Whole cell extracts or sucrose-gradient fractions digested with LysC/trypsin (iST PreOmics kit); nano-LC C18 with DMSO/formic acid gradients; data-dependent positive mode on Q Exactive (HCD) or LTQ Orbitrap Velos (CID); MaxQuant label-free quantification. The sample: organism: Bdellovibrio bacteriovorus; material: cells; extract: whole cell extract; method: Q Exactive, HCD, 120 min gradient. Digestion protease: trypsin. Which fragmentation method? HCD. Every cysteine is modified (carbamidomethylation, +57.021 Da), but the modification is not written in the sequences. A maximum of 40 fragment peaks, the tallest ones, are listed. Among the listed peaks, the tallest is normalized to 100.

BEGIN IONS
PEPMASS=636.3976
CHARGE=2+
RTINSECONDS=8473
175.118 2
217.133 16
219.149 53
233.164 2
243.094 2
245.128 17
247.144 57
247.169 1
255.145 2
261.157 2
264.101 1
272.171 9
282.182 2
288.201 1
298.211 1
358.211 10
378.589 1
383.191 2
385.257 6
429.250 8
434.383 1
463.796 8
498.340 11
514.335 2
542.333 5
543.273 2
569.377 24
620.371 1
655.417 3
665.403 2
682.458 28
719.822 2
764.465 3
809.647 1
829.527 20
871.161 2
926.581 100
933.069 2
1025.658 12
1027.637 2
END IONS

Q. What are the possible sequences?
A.
  FVVPFLALLPR (99%)

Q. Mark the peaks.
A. y1 175.12; y2 272.17; y3 385.26; y4 498.34; y5 569.38; y6 682.46; y7 829.53; y8 926.58; y8^2 463.80; y9 1025.66; b2 247.14; y2-NH3 255.15; a2 219.15; int PF-CO 217.13; int PF 245.13; int LAL 298.21; int PFL 358.21; int PFLA 429.25; int PFLAL 542.33; int PFLALL 655.42

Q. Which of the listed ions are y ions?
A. y1, y2, y3, y4, y5, y6, y7, y8 and y9.

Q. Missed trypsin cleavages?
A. It has none.

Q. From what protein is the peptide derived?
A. Molybdopterin oxidoreductase (B9G79_10815, A0A1Z3N9B4, Bdellovibrio bacteriovorus), residues 305 to 315; number of other genes with the same peptide: 3.